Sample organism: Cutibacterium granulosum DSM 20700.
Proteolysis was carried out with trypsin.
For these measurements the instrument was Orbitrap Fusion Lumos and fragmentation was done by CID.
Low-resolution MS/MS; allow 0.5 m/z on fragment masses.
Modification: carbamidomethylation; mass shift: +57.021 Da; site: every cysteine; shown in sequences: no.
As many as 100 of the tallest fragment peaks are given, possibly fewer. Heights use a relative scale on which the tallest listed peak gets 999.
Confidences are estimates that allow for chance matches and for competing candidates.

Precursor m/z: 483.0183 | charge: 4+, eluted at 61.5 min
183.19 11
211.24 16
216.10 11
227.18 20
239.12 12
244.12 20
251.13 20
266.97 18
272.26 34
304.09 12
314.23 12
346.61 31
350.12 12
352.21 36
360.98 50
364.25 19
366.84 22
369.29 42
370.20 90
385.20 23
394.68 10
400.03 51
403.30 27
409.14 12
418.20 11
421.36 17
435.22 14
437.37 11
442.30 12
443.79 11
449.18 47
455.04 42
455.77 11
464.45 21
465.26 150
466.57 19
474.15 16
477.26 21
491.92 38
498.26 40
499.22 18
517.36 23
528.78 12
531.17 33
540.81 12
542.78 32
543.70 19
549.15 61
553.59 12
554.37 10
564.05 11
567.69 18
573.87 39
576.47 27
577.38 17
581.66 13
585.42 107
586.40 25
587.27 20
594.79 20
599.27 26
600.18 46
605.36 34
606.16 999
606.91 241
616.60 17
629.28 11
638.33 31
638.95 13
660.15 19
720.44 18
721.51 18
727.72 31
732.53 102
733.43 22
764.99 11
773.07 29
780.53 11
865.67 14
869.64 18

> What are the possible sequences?
IPEHGWINLHFSLLPR, 99%

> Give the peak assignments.
b8-H2O^2 465.26
y5 585.42
y6 732.53
y9^2 549.15
y4 498.26
y8^2 491.92
y2 272.26
b13^2 773.07
y5 iso1 586.40
y3 385.20
y6 iso1 733.43
b4 477.26
y4 iso1 499.22

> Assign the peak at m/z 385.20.
m/z 385.20 is identified as y3, representing the last 3 residues (LPR), charge 1+.

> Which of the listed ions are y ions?
y2, y3, y4, y5, y6, y8 and y9.

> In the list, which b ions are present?
b4 and b13.

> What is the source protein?
Methionyl-tRNA formyltransferase (fmt, U1FG09), residues 99 to 114.